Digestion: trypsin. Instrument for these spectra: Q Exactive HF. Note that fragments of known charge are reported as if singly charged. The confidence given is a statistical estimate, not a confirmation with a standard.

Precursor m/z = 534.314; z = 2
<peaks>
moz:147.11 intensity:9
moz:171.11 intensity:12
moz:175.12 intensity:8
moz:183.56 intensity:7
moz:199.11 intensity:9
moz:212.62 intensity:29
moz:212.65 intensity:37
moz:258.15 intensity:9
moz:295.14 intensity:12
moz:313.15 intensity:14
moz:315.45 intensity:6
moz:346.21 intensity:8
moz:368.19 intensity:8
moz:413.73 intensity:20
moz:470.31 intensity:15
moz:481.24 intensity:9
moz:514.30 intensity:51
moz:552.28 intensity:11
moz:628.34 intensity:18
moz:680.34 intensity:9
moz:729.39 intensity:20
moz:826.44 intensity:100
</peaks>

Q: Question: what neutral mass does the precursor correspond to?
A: Multiplying (m/z − 1.00728) by 2 gives a neutral mass of 1066.613 Da.

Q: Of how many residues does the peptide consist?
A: Length: 10 residues.

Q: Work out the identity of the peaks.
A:
y1: 147.11
y3: 346.21
y5: 514.30
y6: 628.34
y7: 729.39
y8: 826.44
y8++: 413.73
y2-NH3: 258.15
int(PT-CO): 171.11
int(PT): 199.11
int(PTN-H2O): 295.14
int(PTN): 313.15
int(PAAQ): 368.19
int(PTNPA): 481.24
int(PTNPAA): 552.28

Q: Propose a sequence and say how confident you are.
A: LKPTNPAAQK
Assignment confidence: 99%

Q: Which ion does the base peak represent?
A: The peak at m/z 826.44 is assigned to y8, which represents the last 8 residues (PTNPAAQK), charge 1+.

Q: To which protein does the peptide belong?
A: Nuclear pore complex protein Nup98-Nup96 (NUP98, P52948), residues 533 to 542.

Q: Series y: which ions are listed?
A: y1, y3, y5, y6, y7 and y8.